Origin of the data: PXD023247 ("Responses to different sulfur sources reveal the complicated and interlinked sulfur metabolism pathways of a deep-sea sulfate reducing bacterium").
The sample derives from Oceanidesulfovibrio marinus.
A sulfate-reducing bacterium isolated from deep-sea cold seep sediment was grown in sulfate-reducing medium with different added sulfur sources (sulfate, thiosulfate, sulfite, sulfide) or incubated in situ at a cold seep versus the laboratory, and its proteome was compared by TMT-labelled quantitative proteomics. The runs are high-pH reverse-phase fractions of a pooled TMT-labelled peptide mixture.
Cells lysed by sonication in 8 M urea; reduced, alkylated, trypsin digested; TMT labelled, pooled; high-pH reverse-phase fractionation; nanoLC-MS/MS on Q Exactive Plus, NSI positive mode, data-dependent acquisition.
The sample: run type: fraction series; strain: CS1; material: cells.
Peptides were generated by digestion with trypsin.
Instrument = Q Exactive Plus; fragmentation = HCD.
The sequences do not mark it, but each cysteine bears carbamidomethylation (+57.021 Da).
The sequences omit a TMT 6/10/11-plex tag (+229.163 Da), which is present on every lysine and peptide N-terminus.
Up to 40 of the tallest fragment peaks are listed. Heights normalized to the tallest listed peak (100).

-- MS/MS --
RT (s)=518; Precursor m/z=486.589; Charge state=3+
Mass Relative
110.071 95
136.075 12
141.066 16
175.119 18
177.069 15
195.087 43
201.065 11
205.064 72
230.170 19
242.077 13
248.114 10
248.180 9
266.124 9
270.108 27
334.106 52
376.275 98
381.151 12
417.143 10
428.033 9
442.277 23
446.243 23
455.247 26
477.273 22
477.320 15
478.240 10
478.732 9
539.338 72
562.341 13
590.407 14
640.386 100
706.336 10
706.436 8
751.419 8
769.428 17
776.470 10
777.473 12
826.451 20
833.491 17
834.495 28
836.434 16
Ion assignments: 175.119 -> y1, 706.336 -> y6, 110.071 -> immonium H, 230.170 -> intact tag
Leading candidate: GLQSHSESVER
P(correct): 55%
Other possibilities: something unlisted 45%
Precursor neutral mass: 1456.745 Da